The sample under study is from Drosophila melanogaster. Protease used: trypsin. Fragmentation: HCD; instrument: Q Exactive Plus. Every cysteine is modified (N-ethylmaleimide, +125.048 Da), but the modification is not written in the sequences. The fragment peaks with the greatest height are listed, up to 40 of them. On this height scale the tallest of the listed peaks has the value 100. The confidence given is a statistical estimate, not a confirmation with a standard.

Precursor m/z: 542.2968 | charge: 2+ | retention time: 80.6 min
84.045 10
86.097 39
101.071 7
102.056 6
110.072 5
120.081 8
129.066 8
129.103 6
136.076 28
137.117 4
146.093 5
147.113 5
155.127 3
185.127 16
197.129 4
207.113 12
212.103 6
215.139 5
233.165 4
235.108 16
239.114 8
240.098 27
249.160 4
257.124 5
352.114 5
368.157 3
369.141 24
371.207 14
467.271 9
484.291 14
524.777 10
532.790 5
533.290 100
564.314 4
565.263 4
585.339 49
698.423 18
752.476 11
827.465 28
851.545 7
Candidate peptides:
1) QQEITLWR[Label:13C(6)15N(4)], probability 99%
Mods: a heavy SILAC label on R8; Chemical formula: C42[13C]6H76N10[15N]4O14; Theoretical neutral mass: 1082.5748 Da; Error: +3.9 ppm; Cleavages seen: 6 of 7; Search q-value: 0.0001; From protein: Vacuolar protein sorting-associated protein 26 (Vps26, Q9W552); Location: 286-293; Observed mass: 1082.579 Da; Stretches of unproven order: none
Peak annotations: immonium E-H2O = 84.045 | immonium L/I = 86.097 | a1 = 101.071 | immonium E = 102.056 | y1 = 185.127 | internal IT-H2O = 197.129 | internal IT = 215.139 | b2-H2O = 239.114 | b2-NH3 = 240.098 | b2 = 257.124 | b3-H2O = 368.157 | b3-NH3 = 369.141 | y2 = 371.207 | y3 = 484.291 | prec-H2O++ = 533.290 | y4 = 585.339 | y5 = 698.423 | y6 = 827.465